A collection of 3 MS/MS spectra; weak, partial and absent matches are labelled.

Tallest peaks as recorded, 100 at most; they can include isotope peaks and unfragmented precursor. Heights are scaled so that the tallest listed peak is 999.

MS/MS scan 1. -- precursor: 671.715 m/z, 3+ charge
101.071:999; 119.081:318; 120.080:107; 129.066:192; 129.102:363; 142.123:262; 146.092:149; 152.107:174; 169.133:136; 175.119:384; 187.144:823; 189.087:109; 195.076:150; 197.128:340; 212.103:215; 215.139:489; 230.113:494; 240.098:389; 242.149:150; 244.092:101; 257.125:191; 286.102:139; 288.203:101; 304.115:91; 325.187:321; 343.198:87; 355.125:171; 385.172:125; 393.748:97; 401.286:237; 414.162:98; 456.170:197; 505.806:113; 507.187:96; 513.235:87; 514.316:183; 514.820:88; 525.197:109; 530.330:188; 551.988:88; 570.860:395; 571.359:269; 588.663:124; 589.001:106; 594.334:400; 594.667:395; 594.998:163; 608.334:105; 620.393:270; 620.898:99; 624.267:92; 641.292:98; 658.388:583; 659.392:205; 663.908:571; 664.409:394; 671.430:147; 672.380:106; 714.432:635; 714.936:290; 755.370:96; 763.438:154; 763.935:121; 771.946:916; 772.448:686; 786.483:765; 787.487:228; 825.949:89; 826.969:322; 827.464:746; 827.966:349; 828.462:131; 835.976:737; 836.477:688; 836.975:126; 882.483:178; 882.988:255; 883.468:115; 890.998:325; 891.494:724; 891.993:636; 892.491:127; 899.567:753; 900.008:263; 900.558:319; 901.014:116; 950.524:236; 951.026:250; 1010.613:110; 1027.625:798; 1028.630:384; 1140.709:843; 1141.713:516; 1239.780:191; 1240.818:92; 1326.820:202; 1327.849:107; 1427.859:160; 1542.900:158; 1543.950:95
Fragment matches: y1 (175.12), y2 (288.20), y3 (401.29), y4 (530.33), y5 (658.39), y6 (786.48), y6++ (393.75), y7 (899.57), y8 (1027.63), y8++ (514.32), y9 (1140.71), y9++ (570.86), y10 (1239.78), y10++ (620.39), y11 (1326.82), y11++ (663.91), y12 (1427.86), y12++ (714.43), y13++ (771.95), y14++ (835.98), y15++ (900.01), y16++ (950.52), b2 (215.14), b3 (343.20), y8-NH3++ (505.81), y13-NH3++ (763.44), y14-H2O++ (826.97), y14-NH3++ (827.46), y15-H2O++ (891.00), y15-NH3++ (891.49), b2-H2O (197.13), b3-H2O (325.19), a2 (187.14), internal TS (189.09), internal TQ-H2O (212.10), internal TQ (230.11), internal LQ (242.15), internal QD (244.09), internal QQ (257.13), internal DTS-H2O (286.10), internal DTS (304.12), immonium Q (101.07), y8++ isotope (514.82), y9++ isotope (571.36), y10++ isotope (620.90), y5 isotope (659.39), y11++ isotope (664.41), y12++ isotope (714.94), y13-NH3++ isotope (763.94), y13++ isotope (772.45), y6 isotope (787.49), y14-NH3++ isotope (827.97), y14-NH3++ 2nd isotope (828.46), y14++ isotope (836.48), y14++ 2nd isotope (836.98), y15-NH3++ isotope (891.99), y15-NH3++ 2nd isotope (892.49), y16++ isotope (951.03), y8 isotope (1028.63), y9 isotope (1141.71)
Interpretation: LTQQDTSVLQLKQELLR
Chance of being right: 99%
PTMs: none; Elemental formula: C87H153N25O29; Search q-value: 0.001; From protein: Dixin (DIXDC1, Q155Q3); Precursor neutral mass: 2012.123 Da

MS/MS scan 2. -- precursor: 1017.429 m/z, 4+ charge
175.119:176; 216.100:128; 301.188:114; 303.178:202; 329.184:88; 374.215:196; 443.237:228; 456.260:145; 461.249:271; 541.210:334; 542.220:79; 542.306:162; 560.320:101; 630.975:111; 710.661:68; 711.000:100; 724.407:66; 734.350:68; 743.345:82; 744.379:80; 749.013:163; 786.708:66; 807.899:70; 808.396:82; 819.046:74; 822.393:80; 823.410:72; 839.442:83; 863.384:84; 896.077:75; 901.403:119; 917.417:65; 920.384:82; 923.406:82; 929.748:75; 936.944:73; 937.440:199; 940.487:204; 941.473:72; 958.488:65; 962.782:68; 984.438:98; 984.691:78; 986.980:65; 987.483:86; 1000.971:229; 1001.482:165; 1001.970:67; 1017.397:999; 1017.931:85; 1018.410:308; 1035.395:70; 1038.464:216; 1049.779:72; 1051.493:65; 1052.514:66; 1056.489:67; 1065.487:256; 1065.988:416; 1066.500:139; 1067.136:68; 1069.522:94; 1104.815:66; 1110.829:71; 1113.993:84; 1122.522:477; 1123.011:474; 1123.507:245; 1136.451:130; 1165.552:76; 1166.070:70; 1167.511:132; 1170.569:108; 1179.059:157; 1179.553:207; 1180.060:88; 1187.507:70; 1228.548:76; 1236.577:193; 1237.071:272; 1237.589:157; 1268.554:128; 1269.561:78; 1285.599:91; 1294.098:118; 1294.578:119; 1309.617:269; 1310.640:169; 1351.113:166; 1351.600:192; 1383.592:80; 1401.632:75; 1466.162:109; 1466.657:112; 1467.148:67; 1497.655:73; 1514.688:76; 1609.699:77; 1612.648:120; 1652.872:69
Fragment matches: y1 (175.12), y2 (303.18), y3 (374.22), y4 (541.21), y8 (1035.40), y9 (1136.45), b3 (216.10), b4 (329.18), b8 (744.38), b13 (1309.62), b16++ (807.90), b20++ (936.94), b21++ (1000.97), b22++ (1065.49), b22+++ (710.66), b23++ (1122.52), b24++ (1179.06), b25++ (1236.58), b27++ (1351.11), b28++ (1401.63), b29++ (1466.16), b31+++ (1049.78), y4-H3PO4 (443.24), y5-H3PO4 (542.31), y7-H3PO4 (822.39), y9-H3PO4 (1038.46), y10-H3PO4 (1167.51), y11-H3PO4 (1268.55), y12-H3PO4 (1383.59), y13-H3PO4 (1497.66), y14-H3PO4 (1612.65), y15-H3PO4++ (863.38), y16-H3PO4++ (920.38), b9-H2O (823.41), b22-H2O++ (1056.49), b23-NH3++ (1113.99), b24-NH3++ (1170.57), a4 (301.19), b22+++ isotope (711.00), b16++ isotope (808.40), b22++ isotope (1065.99), b24++ isotope (1179.55), b24++ 2nd isotope (1180.06), b25++ isotope (1237.07), y11-H3PO4 isotope (1269.56), b29++ isotope (1466.66), b29++ 2nd isotope (1467.15)
Interpretation: TGGIGDSRPPSFHPHAGGGSQENLDNDTETDS(ph)LVS(ph)AQR
Chance of being right: 95%
PTMs: phosphorylation on S32 and phosphorylation on S35; Elemental formula: C160H250N52O69P2; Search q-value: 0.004; From protein: Segment polarity protein dishevelled homolog DVL-3 (DVL3, Q92997); Precursor neutral mass: 4065.687 Da

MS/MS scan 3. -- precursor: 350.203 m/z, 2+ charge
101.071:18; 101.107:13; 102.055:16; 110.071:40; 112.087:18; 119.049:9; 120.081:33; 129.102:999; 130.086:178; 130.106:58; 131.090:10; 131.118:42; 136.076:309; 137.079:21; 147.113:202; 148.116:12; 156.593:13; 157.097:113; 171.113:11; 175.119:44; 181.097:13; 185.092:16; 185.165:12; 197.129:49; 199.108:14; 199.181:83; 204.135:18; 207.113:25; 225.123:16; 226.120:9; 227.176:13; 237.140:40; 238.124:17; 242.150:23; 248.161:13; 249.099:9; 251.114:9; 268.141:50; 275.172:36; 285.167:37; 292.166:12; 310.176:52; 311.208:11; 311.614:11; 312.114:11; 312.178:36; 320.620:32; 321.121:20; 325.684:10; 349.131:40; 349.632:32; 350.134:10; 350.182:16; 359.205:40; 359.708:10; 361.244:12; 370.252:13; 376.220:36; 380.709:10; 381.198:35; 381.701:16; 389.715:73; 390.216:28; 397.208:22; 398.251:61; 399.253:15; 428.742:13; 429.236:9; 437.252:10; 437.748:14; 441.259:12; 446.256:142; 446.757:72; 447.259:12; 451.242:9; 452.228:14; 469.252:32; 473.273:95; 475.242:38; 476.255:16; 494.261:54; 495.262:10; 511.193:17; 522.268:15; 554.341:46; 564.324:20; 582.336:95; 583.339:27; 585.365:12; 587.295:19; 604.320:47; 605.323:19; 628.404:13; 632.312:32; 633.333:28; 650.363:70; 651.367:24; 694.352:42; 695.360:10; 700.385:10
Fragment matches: no assignments
Interpretation: no confident match
Precursor neutral mass: 698.391 Da

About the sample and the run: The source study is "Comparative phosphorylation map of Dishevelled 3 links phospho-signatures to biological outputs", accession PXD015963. Origin (species): Homo sapiens. Proteolytic enzyme: trypsin. Acquired on LTQ Orbitrap Elite with HCD.